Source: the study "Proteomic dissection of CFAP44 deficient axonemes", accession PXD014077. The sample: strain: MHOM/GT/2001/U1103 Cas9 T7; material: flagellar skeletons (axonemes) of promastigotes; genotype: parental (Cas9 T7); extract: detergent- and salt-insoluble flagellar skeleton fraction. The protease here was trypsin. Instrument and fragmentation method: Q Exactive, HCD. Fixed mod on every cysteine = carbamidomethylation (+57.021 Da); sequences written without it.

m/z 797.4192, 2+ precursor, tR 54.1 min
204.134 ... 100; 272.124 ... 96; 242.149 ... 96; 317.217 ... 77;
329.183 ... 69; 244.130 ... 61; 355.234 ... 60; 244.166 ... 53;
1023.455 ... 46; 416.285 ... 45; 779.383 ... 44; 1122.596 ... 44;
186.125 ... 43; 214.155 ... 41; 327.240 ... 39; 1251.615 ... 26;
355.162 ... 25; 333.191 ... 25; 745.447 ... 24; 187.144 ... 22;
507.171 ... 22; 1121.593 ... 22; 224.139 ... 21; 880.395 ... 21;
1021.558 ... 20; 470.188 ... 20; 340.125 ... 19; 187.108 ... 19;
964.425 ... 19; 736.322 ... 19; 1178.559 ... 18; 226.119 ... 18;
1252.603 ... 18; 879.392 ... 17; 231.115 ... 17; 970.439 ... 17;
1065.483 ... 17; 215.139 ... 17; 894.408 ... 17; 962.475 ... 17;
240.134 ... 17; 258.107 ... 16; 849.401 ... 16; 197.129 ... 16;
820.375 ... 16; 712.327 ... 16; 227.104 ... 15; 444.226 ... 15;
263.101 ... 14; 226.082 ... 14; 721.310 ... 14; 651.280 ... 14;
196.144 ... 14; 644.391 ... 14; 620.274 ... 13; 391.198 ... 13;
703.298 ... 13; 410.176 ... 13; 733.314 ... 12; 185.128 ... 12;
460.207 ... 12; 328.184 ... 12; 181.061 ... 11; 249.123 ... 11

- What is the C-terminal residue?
  Lysine [K].

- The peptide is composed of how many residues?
  14 residues in total.

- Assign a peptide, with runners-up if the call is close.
  - LTKDDFETLDVLGK (prob. 0.99)

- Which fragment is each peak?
  186.125 is y2-H2O | 187.108 is y2-NH3 | 187.144 is a2 | 197.129 is b2-H2O | 204.134 is y2 | 215.139 is b2 | 317.217 is y3 | 328.184 is internal LDV | 416.285 is y4 | 460.207 is internal TKDD | 507.171 is internal DDFE | 644.391 is y6 | 745.447 is y7 | 849.401 is b7 | 1021.558 is y9 | 1178.559 is b10 | 1251.615 is y11

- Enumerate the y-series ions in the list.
  y2, y3, y4, y6, y7, y9 and y11.

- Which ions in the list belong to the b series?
  b2, b7 and b10.

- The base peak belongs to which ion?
  Assignment for m/z 204.134: y2, i.e. the last 2 residues (GK), charge 1+.